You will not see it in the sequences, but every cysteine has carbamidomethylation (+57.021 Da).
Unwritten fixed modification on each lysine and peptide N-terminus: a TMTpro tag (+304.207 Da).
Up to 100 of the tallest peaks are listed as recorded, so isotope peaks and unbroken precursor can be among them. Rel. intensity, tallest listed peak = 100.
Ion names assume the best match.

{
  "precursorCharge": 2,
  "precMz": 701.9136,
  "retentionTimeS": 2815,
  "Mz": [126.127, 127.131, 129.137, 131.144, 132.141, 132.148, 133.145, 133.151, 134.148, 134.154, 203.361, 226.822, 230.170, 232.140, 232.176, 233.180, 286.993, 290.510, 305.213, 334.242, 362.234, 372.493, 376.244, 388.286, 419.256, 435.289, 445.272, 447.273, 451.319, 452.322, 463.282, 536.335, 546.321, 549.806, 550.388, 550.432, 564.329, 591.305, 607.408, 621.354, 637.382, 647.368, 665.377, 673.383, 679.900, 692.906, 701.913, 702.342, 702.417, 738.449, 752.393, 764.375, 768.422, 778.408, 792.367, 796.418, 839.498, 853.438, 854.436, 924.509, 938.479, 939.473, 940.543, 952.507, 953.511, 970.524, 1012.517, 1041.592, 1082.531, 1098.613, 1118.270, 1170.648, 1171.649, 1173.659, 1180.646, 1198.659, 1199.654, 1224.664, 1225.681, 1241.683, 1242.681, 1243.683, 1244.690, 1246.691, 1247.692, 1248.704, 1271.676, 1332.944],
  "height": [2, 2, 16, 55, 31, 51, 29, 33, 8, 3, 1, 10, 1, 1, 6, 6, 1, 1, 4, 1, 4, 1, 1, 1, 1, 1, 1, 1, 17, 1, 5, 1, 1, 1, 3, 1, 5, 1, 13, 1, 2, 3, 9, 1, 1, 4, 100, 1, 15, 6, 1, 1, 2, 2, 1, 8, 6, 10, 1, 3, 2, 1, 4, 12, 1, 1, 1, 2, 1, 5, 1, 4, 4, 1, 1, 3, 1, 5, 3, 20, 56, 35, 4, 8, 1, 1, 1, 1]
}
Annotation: 451.319 [y(1)] | 550.388 [y(2)] | 607.408 [y(3)] | 738.449 [y(4)] | 839.498 [y(5)] | 940.543 [y(6)] | 1041.592 [y(7)] | 362.234 [b(1)] | 463.282 [b(2)] | 564.329 [b(3)] | 665.377 [b(4)] | 796.418 [b(5)] | 853.438 [b(6)] | 952.507 [b(7)] | 445.272 [b(2)-H2O] | 546.321 [b(3)-H2O] | 647.368 [b(4)-H2O] | 778.408 [b(5)-H2O] | 334.242 [a(1)] | 435.289 [a(2)] | 536.335 [a(3)] | 637.382 [a(4)] | 768.422 [a(5)] | 924.509 [a(7)] | 692.906 [parent-H2O 2+] | 701.913 [parent 2+] | 305.213 [whole tag] | 126.127 [reporter ion] | 127.131 [reporter ion] | 129.137 [reporter ion] | 131.144 [reporter ion] | 132.141 [reporter ion] | 132.148 [reporter ion] | 133.145 [reporter ion] | 133.151 [reporter ion] | 134.148 [reporter ion] | 134.154 [reporter ion] | 452.322 [y(1) isotope] | 702.417 [parent 2+ isotope] | 854.436 [b(6) isotope] | 953.511 [b(7) isotope]
Rank 1: GTTTMGVK, probability 99%
Mods: only the fixed ones; Theoretical neutral mass: 1401.8147 Da; Explained intensity: 70%; Bond coverage: 7 of 7; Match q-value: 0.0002; Neutral mass: 1401.813 Da

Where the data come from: Protease: trypsin. Spectra were acquired on Orbitrap Fusion Lumos.